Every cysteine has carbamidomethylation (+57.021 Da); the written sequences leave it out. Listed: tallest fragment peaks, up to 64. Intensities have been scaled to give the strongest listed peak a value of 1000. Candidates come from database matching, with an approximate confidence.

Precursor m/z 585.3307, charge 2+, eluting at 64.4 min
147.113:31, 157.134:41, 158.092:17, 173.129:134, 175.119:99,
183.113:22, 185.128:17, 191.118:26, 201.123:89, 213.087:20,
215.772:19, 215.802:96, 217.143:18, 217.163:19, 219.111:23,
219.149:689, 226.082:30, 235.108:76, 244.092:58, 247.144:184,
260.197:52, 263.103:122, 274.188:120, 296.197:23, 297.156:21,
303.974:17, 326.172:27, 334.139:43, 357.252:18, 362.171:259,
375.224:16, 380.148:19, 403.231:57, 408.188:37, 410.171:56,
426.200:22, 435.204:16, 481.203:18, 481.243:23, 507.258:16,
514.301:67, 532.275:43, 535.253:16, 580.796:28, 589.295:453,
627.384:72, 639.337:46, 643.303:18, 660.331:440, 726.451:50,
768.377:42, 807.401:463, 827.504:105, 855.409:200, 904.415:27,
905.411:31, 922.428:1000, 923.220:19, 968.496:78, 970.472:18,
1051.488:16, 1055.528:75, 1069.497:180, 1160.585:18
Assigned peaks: y1-17 158.092; y1 175.119; b2-18 226.082; b2 244.092; b4-18 426.200; y4 514.301; y5 627.384; b6-17 639.337; y6 726.451; y7 827.504
Rank 1: ENVTVLPLER (prob. 90%)
Mods: none; Formula: C51H88N14O17; Calculated mass: 1168.6452 Da; Precursor mass error: +1.4 ppm; Bonds covered: 6 of 9; Protein: Dihydropyrimidine dehydrogenase [NADP(+)] (DPYD, Q28007); Residues: 900-909; Protein's organism: Bos taurus; Measured neutral mass: 1168.647 Da
Another precursor seems to contribute: LSISETYDLK [z=2] - y1 147.113; b2 201.123; y2 260.197; y3 375.224; y6 768.377; y7 855.409; y8 968.496; y9 1055.528

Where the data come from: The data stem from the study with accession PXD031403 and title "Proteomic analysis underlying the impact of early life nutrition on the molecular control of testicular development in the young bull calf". The sample derives from Bos taurus. Recorded for this sample: material: testes parenchyma. The protein sample was treated with trypsin for digestion. The fragmentation method was HCD, and the measurements were made on Q Exactive.